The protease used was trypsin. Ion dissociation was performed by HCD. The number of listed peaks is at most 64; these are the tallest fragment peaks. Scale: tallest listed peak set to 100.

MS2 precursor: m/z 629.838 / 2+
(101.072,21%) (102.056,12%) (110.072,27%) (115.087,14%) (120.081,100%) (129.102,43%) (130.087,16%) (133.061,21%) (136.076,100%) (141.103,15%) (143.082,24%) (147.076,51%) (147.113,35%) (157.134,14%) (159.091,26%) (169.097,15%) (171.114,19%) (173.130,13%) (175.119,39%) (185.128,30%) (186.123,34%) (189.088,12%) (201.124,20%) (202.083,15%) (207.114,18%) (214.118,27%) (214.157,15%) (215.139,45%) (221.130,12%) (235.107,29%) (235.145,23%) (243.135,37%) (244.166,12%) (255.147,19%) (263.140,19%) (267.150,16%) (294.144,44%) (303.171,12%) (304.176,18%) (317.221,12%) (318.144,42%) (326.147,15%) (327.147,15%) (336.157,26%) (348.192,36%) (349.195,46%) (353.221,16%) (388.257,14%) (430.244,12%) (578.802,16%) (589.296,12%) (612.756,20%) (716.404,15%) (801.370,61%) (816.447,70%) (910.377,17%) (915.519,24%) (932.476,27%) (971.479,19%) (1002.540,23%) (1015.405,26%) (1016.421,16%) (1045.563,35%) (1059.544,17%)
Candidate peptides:
1. AANSVDEALAAVK	90%
Modified residues: none
Matched intensity: 18%
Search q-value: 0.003
Neutral mass: 1257.661 Da
Ions assigned: imm E = 102.056, a2 = 115.087, y1-H2O = 129.102, y1-NH3 = 130.087, b2 = 143.082, y1 = 147.113, y3 = 317.221, b4-H2O = 326.147, y4 = 388.257, y8 = 816.447, y9 = 915.519, y10 = 1002.540